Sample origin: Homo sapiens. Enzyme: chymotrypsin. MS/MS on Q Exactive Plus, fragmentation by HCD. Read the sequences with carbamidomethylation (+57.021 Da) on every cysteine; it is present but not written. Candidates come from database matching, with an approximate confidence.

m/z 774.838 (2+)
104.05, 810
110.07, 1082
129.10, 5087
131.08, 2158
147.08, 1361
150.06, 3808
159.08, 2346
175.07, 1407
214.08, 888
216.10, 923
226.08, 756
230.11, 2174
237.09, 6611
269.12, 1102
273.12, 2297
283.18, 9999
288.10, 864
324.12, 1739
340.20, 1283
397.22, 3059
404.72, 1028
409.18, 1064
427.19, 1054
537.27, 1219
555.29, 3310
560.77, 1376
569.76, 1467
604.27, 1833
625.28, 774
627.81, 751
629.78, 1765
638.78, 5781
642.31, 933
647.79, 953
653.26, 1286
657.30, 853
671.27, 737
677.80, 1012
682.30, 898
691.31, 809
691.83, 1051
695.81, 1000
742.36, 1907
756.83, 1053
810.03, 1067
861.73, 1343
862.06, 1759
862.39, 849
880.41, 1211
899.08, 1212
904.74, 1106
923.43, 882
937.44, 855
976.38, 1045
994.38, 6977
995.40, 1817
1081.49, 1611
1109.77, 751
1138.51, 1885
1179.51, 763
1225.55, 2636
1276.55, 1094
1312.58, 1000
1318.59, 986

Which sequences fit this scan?
SAGGPGKPGGGGGGSGSSSM
Assignment confidence: confident

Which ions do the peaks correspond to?
M immonium at 104.05, a2 at 131.08, internal SS-CO at 147.08, y1 at 150.06, b2 at 159.08, internal SS at 175.07, b3 at 216.10, y2 at 237.09, internal GGPG at 269.12, b4 at 273.12, internal PGK at 283.18, y3 at 324.12, internal GPGK at 340.20, b6-H2O at 409.18, b6 at 427.19, b7-H2O at 537.27, b7 at 555.29, b16-H2O++ at 560.77, b16++ at 569.76, b17-H2O++ at 604.27, y16-H2O++ at 629.78, y16++ at 638.78, b18-H2O++ at 647.79, b19-H2O++ at 691.31, y18++ at 695.81, b12 at 880.41, b13 at 937.44, y13-H2O at 976.38, y13 at 994.38, b15 at 1081.49, b16 at 1138.51, y15 at 1179.51, b17 at 1225.55, y16 at 1276.55, b18 at 1312.58

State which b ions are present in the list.
b2, b3, b4, b6, b7, b12, b13, b15, b16, b17 and b18.

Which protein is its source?
Inositol 1,4,5-trisphosphate-gated calcium channel ITPR1 (ITPR1, Q14643), residues 1774 to 1793.

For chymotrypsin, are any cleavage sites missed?
There are none.